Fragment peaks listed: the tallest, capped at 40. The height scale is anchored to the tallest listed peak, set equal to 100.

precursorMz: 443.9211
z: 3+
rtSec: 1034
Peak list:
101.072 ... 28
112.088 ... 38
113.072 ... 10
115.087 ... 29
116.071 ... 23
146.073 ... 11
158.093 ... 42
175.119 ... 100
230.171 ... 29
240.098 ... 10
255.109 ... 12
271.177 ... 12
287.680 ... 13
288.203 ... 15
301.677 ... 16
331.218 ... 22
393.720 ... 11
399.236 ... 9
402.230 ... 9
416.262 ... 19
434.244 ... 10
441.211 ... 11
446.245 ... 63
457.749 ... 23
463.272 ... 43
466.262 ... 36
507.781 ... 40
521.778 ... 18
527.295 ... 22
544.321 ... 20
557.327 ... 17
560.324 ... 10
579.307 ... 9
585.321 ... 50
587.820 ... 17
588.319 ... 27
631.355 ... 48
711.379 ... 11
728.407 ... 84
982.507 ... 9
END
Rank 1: [+229.1629]-TDRPSQQLR (prob. 99%)
Elemental formula: C52[13C]4H97N18[15N]O18; Matched intensity: 69%; Cleavages seen: 8 of 8
Peak annotations:
101.072 → imm Q
112.088 → imm R-NH3
158.093 → y1-NH3
175.119 → y1
230.171 → whole tag
271.177 → y2-NH3
288.203 → y2
301.677 → b3^2
331.218 → b1
393.720 → b5^2
399.236 → y3-NH3
416.262 → y3
434.244 → y7-NH3^2
441.211 → int. PSQQ
446.245 → b2
457.749 → b6^2
521.778 → b7^2
527.295 → y4-NH3
544.321 → y4
585.321 → b3-NH3
631.355 → y5
711.379 → y6-NH3
728.407 → y6
982.507 → y8-NH3

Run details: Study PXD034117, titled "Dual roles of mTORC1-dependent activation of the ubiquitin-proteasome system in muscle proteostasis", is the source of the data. The sample was taken from Mus musculus. Digest: trypsin. Run on Q Exactive HF.